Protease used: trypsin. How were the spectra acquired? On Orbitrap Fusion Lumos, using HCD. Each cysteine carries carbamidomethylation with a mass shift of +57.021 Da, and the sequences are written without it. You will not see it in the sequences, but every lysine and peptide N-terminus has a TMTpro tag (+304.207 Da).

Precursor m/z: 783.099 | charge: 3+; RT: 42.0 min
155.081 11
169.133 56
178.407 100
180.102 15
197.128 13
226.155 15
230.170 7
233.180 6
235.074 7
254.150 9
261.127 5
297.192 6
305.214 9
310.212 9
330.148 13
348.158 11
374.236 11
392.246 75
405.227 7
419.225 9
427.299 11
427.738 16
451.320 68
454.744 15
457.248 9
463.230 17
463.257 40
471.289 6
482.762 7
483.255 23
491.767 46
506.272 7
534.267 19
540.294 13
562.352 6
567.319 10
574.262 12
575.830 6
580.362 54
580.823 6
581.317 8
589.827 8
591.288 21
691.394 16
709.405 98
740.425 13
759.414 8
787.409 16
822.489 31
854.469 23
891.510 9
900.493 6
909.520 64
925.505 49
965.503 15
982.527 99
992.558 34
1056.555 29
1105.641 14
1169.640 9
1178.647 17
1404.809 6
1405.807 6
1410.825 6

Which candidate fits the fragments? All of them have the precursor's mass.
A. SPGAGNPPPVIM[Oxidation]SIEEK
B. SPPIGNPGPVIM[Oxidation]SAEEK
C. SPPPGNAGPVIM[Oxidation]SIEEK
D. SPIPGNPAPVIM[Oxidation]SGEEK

The answer is C.

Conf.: very strong, 99%
Assigned peaks: internal PG (155.081), internal PV-CO (169.133), internal PV (197.128), internal M[Oxidation]S (235.074), internal GPV (254.150), internal IM[Oxidation] (261.127), cleaved tag (305.214), internal PVI (310.212), internal IM[Oxidation]S-H2O (330.148), internal IM[Oxidation]S (348.158), b1 (392.246), y1 (451.320), internal PVIM[Oxidation] (457.248), internal PPPGN (463.230), b2-H2O (471.289), internal PPPGNA (534.267), y2-H2O (562.352), y2 (580.362), y3-H2O (691.394), y3 (709.405), b5 (740.425), y4 (822.489), b6 (854.469), y5-H2O (891.510), y5 (909.520), b7 (925.505), b8-NH3 (965.503), b8 (982.527), y6-CH4SO (992.558), y6 (1056.555), y7-CH4SO (1105.641), y7 (1169.640), b10 (1178.647)